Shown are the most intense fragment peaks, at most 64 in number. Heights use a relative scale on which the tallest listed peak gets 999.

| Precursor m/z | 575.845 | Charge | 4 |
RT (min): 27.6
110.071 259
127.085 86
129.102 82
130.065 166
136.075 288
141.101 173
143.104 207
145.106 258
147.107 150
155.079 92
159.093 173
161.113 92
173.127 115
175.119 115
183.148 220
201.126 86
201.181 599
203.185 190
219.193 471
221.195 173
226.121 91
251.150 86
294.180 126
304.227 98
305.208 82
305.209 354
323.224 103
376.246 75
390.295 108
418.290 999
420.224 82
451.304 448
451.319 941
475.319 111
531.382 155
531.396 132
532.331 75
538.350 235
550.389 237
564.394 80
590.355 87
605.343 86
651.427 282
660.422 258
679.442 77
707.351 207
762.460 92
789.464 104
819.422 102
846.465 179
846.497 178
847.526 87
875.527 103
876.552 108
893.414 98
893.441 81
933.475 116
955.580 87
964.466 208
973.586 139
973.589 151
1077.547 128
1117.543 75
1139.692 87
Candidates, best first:
#1 [iTRAQ8plex]-IIEEGPITVAPPQTVK[iTRAQ8plex] | confident, 99%
PTMs: an iTRAQ 8-plex tag on the N-terminus and an iTRAQ 8-plex tag on K16
Theoretical neutral mass: 2299.3613 Da
Bonds covered: 10 of 15
Stretches of unproven order: P6-A10, P12-Q13
Assigned peaks: y1 451.32 | y2 550.39 | y3 651.43 | y5 876.55 | y6 973.59 | b1 418.29 | b2 531.38 | b3 660.42 | b4 789.46 | b5 846.50 | y4-NH3 762.46 | y6-H2O 955.58 | a1 390.30

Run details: Origin (species): Arachis hypogaea. Sample conditions: run type: fraction series; material: shell; extract: high-pH reversed-phase peptide fraction; itraq channels: mixed treatment conditions. Proteolysis was carried out with trypsin. Acquisition was done on TripleTOF 5600.